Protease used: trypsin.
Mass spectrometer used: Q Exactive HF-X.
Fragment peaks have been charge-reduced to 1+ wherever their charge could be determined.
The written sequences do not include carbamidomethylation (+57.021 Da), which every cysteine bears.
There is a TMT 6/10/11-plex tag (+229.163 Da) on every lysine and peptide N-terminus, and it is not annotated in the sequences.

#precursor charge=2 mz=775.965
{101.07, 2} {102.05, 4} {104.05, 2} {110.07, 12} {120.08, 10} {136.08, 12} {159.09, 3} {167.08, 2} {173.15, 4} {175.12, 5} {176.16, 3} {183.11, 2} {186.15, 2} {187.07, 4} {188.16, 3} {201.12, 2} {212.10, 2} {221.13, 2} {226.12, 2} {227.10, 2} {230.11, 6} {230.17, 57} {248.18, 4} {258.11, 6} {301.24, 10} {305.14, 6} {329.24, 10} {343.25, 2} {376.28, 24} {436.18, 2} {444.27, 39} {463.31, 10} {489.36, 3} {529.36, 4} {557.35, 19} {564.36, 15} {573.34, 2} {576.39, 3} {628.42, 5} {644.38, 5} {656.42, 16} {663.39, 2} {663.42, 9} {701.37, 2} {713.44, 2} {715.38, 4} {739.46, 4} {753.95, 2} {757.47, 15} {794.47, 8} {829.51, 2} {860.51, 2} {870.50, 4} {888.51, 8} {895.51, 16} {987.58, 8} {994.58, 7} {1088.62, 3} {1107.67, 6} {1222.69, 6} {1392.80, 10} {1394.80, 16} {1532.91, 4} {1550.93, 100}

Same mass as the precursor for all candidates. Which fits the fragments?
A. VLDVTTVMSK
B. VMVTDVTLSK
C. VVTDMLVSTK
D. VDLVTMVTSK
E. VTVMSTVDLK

D, i.e. VDLVTMVTSK.

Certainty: 0.99
Fragment ions: prec (1550.93) | whole tag (230.17) | b2 (444.27) | y1 (376.28) | b3 (557.35) | b4 (656.42) | y6 (895.51) | y3 (564.36) | b5 (757.47) | y2 (463.31) | a1 (301.24) | b1 (329.24) | y4 (663.42) | y5 (794.47) | b6 (888.51) | b7 (987.58) | y7 (994.58) | y9 (1222.69) | y8 (1107.67) | a4 (628.42) | a3 (529.36) | b6-H2O (870.50) | b5-H2O (739.46) | b8 (1088.62) | int(VT) (201.12) | a6 (860.51) | imm. M (104.05) | int(VT-H2O) (183.11)